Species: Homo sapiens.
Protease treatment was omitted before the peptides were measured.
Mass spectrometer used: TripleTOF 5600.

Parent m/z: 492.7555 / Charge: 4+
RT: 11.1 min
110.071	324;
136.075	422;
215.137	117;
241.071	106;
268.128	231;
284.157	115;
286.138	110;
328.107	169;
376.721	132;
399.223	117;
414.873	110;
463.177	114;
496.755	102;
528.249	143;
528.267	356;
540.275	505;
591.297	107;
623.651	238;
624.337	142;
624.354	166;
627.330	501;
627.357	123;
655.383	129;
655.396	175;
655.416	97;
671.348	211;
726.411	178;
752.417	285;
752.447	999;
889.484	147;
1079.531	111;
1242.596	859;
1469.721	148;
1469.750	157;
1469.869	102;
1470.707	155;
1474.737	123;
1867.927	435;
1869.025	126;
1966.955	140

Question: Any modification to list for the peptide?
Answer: No, none.

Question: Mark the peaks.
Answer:
y6: 655.383
y7 +P: 752.447
y7 2+: 376.721
y9 2+ +CH: 496.755
y10 2+ +S: 540.275
y11 +Y: 1242.596
y11 3+: 414.873
y12 2+ +V: 671.348
y13 +E: 1470.707
y16 3+ +STL: 591.297
y17 3+ +P: 623.651
b3 +VPS: 284.157
b6 +TLE: 627.330
b7 +V: 726.411
b8 +Y: 889.484
b10 +SC: 1079.531
int. TL: 215.137
int. CH: 241.071
int. PST-H2O: 268.128
int. PST: 286.138
int. SCH: 328.107
int. PSTL: 399.223
int. PSTLE: 528.267
Imm-H: 110.071
Imm-Y: 136.075

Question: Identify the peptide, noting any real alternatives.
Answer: VPSTLEVYSCHPPRSPAK (almost certain, 99%)

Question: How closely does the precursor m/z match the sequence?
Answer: m/z (calc) = 492.7556; error = -0.3 ppm.